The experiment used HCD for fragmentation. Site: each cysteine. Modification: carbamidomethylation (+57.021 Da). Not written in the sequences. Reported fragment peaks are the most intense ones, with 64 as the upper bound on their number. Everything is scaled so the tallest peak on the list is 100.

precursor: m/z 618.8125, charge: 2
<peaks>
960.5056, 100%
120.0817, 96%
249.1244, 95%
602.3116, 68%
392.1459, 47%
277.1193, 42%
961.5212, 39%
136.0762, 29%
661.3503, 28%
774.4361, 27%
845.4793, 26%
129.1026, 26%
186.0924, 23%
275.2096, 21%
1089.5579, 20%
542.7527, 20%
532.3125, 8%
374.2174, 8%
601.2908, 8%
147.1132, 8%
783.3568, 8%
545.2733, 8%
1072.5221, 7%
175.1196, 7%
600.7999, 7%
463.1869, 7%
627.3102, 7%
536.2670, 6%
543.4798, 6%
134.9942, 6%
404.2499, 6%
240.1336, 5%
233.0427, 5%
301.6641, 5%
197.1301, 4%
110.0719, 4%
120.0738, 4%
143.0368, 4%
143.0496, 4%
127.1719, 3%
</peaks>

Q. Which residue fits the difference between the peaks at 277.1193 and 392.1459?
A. The interval measures 115.0266 and matches aspartate (D), residue mass 115.0269.

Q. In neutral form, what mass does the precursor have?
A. Take the m/z, subtract 1.00728, multiply what remains by 2, and you get 1235.610 Da.

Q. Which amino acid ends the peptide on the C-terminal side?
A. It is lysine (K).

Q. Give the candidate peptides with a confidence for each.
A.
1) FEDALEQEKK [99%]

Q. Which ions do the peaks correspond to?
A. 120.08 -> F immonium | 129.10 -> y1-H2O | 147.11 -> y1 | 249.12 -> a2 | 275.21 -> y2 | 277.12 -> b2 | 392.15 -> b3 | 404.25 -> y3 | 463.19 -> b4 | 532.31 -> y4 | 536.27 -> y9-H2O 2+ | 545.27 -> y9 2+ | 661.35 -> y5 | 774.44 -> y6 | 845.48 -> y7 | 960.51 -> y8 | 1072.52 -> y9-NH3 | 1089.56 -> y9